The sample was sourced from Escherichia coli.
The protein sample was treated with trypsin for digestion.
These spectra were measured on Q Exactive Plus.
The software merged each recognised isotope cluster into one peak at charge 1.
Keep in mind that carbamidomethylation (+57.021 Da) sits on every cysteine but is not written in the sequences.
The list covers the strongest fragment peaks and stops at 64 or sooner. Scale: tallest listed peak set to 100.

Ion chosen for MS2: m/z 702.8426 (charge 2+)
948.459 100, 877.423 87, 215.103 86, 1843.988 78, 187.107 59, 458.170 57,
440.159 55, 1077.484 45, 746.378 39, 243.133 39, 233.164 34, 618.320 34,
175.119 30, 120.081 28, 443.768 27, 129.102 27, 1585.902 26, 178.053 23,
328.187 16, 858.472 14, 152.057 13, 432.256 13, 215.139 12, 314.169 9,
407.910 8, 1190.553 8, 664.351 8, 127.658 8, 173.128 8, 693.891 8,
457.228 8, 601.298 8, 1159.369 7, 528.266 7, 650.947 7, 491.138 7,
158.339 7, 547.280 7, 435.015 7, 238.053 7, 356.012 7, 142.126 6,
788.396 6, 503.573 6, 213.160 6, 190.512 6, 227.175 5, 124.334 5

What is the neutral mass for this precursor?
Evaluating 2 × (m/z − 1.00728) gives 1403.671 Da.

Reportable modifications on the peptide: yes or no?
No modifications to list.

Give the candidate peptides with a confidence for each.
DVLEAMQADSGIR (0.99)

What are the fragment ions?
y(9) 948.459, y(8) 877.423, b(2) 215.103, a(2) 187.107, y(7) 746.378, int(LE) 243.133, y(6) 618.320, y(1) 175.119, b(3) 328.187, y(4) 432.256, int(LE-CO) 215.139, int(LEA) 314.169, b(4) 457.228, y(6)-NH3 601.298, b(5) 528.266, y(5) 547.280, int(VL) 213.160

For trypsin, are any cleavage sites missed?
Zero.

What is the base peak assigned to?
Peak at m/z 948.459, assigned y(9): the last 9 residues (AMQADSGIR), charge 1+.

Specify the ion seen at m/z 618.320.
The ion observed at m/z 618.320 is y(6). It represents the last 6 residues (ADSGIR), charge 1+.

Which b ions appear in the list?
b2, b3, b4 and b5.